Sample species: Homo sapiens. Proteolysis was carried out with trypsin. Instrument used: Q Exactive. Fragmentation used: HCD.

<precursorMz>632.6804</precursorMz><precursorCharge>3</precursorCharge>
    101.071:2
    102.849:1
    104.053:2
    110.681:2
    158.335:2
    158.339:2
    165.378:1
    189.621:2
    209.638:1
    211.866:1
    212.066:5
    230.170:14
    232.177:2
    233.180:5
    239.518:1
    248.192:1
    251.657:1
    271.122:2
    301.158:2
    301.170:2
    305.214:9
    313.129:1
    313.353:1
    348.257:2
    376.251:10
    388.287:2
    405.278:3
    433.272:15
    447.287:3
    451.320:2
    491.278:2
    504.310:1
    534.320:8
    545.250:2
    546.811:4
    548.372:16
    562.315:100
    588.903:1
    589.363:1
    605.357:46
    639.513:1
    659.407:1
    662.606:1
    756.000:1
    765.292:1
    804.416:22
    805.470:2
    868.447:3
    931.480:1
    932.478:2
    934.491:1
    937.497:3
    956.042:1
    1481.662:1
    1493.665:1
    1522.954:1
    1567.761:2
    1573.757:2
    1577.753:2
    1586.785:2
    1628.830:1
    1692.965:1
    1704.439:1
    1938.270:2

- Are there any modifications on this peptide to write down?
  Yes, record a TMTpro tag on the N-terminus and a TMTpro tag on K12.

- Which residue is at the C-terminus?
  Lysine, i.e. K.

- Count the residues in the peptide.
  A total of 12 residues.

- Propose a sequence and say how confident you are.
  (+304.21)-AAGQGDMRQEPK(+304.21) (0.99)

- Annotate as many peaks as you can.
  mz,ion
451.320,y1+
548.372,y2+
805.470,y4+
546.811,y6++
376.251,b1+
447.287,b2+
504.310,b3+
804.416,b6+
659.407,y3-H2O+
348.257,a1+
101.071,imm(Q)
104.053,imm(M)
305.214,cleaved tag

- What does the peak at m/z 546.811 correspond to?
  At m/z 546.811: y6++, corresponding to the last 6 residues (MRQEPK), charge 2+.

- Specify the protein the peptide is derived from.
  High mobility group nucleosome-binding domain-containing protein 5 (HMGN5, P82970), residues 6 to 17.

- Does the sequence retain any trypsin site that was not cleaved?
  Total missed: 1 (after R8).